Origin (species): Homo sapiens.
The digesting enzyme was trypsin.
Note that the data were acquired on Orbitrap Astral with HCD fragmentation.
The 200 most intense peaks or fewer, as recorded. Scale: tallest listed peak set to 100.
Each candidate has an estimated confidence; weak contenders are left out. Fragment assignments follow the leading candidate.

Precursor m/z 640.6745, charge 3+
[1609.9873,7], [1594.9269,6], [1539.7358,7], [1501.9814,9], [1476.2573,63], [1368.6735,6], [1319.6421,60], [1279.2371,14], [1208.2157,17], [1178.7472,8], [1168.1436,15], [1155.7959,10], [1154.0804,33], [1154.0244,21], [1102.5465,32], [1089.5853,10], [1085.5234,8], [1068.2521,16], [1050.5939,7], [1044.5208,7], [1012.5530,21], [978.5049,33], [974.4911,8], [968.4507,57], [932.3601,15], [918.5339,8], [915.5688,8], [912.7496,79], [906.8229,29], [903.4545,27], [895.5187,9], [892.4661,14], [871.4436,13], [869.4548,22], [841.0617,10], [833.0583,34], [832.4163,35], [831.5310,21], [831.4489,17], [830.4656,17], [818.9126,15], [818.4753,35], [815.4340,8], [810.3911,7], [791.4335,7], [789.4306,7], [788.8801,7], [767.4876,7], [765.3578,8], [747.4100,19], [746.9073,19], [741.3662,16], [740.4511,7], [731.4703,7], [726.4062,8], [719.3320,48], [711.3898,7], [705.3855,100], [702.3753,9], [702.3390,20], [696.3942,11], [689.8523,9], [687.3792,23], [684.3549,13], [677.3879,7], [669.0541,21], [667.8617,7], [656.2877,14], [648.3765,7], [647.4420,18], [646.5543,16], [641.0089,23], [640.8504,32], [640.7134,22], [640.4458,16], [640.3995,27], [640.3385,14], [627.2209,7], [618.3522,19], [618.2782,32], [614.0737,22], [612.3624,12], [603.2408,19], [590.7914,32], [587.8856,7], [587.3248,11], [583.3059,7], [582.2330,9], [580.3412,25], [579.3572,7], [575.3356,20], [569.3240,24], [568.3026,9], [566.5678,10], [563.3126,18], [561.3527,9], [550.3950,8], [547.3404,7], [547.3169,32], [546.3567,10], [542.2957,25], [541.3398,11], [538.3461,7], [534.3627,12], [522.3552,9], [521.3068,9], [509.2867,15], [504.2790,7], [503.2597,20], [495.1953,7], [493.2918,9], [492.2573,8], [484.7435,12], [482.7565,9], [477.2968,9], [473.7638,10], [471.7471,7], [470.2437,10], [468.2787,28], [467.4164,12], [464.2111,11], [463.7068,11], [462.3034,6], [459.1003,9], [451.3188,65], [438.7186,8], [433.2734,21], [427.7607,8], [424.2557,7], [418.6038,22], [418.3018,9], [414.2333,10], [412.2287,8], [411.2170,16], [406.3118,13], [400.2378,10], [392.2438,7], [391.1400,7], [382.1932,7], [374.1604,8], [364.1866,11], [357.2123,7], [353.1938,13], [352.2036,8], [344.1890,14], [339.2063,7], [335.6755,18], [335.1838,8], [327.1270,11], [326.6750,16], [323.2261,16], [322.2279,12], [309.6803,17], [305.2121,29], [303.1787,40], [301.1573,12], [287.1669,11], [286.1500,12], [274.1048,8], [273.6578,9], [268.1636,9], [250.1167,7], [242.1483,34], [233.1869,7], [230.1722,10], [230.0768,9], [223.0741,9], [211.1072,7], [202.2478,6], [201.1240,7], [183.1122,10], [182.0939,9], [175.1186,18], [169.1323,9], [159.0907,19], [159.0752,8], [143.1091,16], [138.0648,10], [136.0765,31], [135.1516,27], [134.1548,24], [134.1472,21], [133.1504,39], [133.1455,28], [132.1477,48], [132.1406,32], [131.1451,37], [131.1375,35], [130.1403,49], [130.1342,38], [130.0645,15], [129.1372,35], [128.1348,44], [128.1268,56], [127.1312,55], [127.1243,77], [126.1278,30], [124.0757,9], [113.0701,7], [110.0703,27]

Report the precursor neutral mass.
The neutral mass is 1919.002 Da, from (m/z − 1.00728) × 3.

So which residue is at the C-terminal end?
Arginine (R)

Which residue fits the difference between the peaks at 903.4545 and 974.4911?
The distance between the peaks is 71.0366, which fits the residue mass of alanine (A), 71.0371.

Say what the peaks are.
126.1278: reporter ion
127.1243: reporter ion
127.1312: reporter ion
128.1268: reporter ion
128.1348: reporter ion
129.1372: reporter ion
130.1342: reporter ion
130.1403: reporter ion
131.1375: reporter ion
131.1451: reporter ion
132.1406: reporter ion
132.1477: reporter ion
133.1455: reporter ion
133.1504: reporter ion
134.1472: reporter ion
134.1548: reporter ion
135.1516: reporter ion
175.1186: y1
286.1500: y2-NH3
303.1787: y2
305.2121: cleaved tag
357.2123: internal-AAIT
433.2734: b1
503.2597: y4
547.3169: b2
618.2782: y5
618.3522: b3
677.3879: a4
687.3792: b4-H2O
705.3855: b4
719.3320: y6
818.4753: b5
832.4163: y7
903.4545: y8
974.4911: y9
1085.5234: y10-NH3
1102.5465: y10

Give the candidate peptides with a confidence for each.
[+304.2071]-QNASLQAAITDAEQR (0.99)

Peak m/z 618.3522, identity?
The ion b3 accounts for m/z 618.3522: the first 3 residues (QNA), charge 1+.